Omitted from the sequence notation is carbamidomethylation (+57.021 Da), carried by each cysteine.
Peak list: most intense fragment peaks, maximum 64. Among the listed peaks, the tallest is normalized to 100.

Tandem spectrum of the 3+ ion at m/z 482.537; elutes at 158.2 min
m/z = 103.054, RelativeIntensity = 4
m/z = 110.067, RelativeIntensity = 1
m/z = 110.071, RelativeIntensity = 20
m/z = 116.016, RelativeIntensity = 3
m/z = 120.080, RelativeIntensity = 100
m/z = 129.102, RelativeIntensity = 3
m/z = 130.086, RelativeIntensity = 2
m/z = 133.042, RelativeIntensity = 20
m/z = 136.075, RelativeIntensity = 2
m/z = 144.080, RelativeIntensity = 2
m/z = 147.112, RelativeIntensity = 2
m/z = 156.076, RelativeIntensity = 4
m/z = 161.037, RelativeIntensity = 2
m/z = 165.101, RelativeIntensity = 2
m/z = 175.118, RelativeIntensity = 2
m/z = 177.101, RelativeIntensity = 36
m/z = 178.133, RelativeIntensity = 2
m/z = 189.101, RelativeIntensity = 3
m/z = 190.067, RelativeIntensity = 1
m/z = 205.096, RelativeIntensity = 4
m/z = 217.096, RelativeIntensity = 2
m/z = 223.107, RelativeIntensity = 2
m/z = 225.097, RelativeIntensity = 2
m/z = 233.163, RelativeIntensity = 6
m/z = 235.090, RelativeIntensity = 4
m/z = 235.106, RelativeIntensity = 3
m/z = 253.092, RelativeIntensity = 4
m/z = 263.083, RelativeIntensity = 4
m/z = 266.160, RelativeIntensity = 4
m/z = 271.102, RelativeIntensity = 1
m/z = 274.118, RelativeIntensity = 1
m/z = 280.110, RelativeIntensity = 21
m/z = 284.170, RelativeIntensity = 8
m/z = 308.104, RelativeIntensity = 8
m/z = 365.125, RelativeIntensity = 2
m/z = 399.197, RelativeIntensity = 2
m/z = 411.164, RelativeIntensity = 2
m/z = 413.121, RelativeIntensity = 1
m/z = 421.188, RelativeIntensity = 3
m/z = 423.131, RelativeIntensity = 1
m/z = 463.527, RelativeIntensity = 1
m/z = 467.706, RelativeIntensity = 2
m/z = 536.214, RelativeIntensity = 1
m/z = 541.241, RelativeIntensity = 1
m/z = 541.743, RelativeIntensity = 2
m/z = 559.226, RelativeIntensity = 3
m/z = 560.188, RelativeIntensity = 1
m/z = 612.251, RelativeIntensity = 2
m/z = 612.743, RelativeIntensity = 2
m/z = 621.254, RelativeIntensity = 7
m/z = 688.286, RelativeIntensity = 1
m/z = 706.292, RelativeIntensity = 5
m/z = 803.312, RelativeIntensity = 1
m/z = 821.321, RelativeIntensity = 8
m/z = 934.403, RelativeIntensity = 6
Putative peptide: GFCFLDFCDHK
Posterior probability: 99%
Modified residues: only the fixed ones | Monoisotopic mass: 1444.5904 Da | Matched intensity: 85% | Bond coverage: 10 of 10 | Source protein: BMA-HRP-2, isoform a (Bma-hrp-2, A0A0I9NB42) | Location: 420-430 | Protein's organism: Brugia malayi | Neutral mass: 1444.589 Da
Fragment matches: 110.071 is Imm-H; 120.080 is Imm-F; 129.102 is y1-H2O; 130.086 is y1-NH3; 133.042 is Imm-C(cam); 147.112 is y1; 177.101 is a2; 205.096 is b2; 225.097 is internal DH-CO; 253.092 is internal DH; 266.160 is y2-H2O; 280.110 is internal FC-CO; 284.170 is y2; 308.104 is internal FC; 365.125 is b3; 399.197 is y3; 411.164 is y6(2+); 413.121 is internal CDH; 421.188 is internal CFL; 423.131 is internal DFC; 463.527 is y10(3+); 467.706 is y7(2+); 536.214 is internal CFLD; 541.241 is y8(2+); 559.226 is y4; 560.188 is internal FCDH; 612.251 is y9-H2O(2+); 612.743 is y9-NH3(2+); 621.254 is y9(2+); 688.286 is y5-H2O; 706.292 is y5; 803.312 is y6-H2O; 821.321 is y6; 934.403 is y7

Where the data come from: Sample: Brugia malayi. Conditions of this sample: material: whole worms; time: adult male; treatment: PNGase F deglycosylation in 18O water; extract: total tryptic peptides (no enrichment). Proteins were digested with trypsin. MS/MS acquired on Q Exactive.